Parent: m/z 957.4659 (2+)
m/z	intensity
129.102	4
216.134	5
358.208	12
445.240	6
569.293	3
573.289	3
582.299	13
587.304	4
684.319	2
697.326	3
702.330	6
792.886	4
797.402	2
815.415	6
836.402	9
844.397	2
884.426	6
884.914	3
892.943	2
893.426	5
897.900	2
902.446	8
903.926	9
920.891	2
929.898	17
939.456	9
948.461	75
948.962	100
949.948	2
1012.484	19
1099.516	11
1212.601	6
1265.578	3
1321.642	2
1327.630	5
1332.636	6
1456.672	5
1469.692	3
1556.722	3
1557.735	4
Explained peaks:
358.21	y3
445.24	y4
582.30	y5
697.33	y6
844.40	y7
1012.48	y9
1099.52	y10
1212.60	y11
1327.63	y12
1456.67	y13
792.89	y14(2+)
836.40	y15(2+)
892.94	y16(2+)
587.30	b5
702.33	b6
815.42	b7
902.45	b8
1332.64	b12
1469.69	b13
1556.72	b14
129.10	y1-H2O
569.29	b5-H2O
684.32	b6-H2O
797.40	b7-H2O
948.46	parent-H2O(2+)
216.13	int(SK)
948.96	parent-H2O(2+) M+1
1557.74	b14 M+1
Matches:
1. ELSKEDLSPAFDHSPNK - 0.99
Mass error: +0.3 ppm
Explained intensity: 84%
Residues the ladder does not order: P9-A10, P15-K17

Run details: Recorded for this sample: run type: standard. Dissociation method: HCD. The peptides are synthetic standards.